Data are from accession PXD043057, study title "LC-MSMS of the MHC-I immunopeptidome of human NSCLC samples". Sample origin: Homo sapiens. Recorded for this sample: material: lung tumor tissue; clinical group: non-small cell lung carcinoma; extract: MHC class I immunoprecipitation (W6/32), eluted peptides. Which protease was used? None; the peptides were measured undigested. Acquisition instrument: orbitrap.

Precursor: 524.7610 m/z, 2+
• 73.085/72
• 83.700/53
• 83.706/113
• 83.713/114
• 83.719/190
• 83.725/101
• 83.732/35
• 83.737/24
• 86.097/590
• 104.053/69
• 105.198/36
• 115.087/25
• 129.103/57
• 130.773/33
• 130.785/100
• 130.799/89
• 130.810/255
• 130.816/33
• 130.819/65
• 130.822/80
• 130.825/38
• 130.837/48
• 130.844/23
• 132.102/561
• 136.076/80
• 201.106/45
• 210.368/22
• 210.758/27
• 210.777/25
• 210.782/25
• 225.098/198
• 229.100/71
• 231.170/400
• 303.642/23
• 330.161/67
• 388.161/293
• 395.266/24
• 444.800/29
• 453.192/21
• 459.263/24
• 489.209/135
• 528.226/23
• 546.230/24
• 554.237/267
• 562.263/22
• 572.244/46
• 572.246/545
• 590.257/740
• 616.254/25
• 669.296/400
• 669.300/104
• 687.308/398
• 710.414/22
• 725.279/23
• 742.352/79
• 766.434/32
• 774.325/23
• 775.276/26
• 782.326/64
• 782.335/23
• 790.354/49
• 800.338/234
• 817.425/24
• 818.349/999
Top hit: SHYTTPMVL
How sure: confident
Also possible: none close
Modifications: none
Elemental formula: C47H73N11O14S
Calculated monoisotopic mass: 1047.5059 Da
Mass error: +1.5 ppm
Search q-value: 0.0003
Protein's organism: Homo sapiens
Precursor neutral mass: 1047.507 Da
Fragment matches: L/I immonium = 86.097 | M immonium = 104.053 | y1 = 132.102 | Y immonium = 136.076 | internal-PM-28 = 201.106 | b2 = 225.098 | internal-PM = 229.100 | y2 = 231.170 | b3 = 388.161 | y4 = 459.263 | b4 = 489.209 | a5 = 562.263 | b5-18 = 572.246 | b5 = 590.257 | b6-18 = 669.300 | b6 = 687.308 | a7 = 790.354 | b7-18 = 800.338 | b7 = 818.349